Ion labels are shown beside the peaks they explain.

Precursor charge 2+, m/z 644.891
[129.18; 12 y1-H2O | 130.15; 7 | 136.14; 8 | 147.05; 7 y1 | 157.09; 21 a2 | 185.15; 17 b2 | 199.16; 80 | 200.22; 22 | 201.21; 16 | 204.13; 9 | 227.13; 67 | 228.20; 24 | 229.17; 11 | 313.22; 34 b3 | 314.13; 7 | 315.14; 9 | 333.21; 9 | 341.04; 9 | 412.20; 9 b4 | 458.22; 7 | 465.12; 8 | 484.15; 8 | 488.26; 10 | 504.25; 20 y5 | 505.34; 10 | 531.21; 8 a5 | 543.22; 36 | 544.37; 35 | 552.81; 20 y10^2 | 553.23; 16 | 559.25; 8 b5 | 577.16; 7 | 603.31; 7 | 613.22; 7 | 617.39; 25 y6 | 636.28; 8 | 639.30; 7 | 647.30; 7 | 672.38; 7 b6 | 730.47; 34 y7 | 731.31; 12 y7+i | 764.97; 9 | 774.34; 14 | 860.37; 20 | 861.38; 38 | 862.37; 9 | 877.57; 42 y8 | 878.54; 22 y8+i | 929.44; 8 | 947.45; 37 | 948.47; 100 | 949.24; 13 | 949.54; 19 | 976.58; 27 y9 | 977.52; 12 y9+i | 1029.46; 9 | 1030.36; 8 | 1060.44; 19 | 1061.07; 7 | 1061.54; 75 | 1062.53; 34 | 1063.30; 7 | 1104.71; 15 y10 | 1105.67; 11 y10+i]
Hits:
* AIQVFLLGGSRK (very strong)
Modified residues: none
Chemical formula: C59H101N17O15
Theoretical neutral mass: 1287.7663 Da
Matched intensity: 29%
Cleavages seen: 7 of 11
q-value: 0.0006
Protein: Laminin subunit alpha-5 (LAMA5, O15230)
Location: 3026-3037
Taxon: Homo sapiens
Precursor neutral mass: 1287.767 Da
Order not fixed by the main ion series: A1-I2, G8-R11

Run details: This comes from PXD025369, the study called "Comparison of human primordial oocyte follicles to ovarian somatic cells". The sample was sourced from Homo sapiens. Sample conditions: clinical group: ovarian surgery patients. Digestion enzyme: trypsin. How were the spectra acquired? On Orbitrap Eclipse, using HCD. Expect fragment mass errors of up to 0.5 m/z.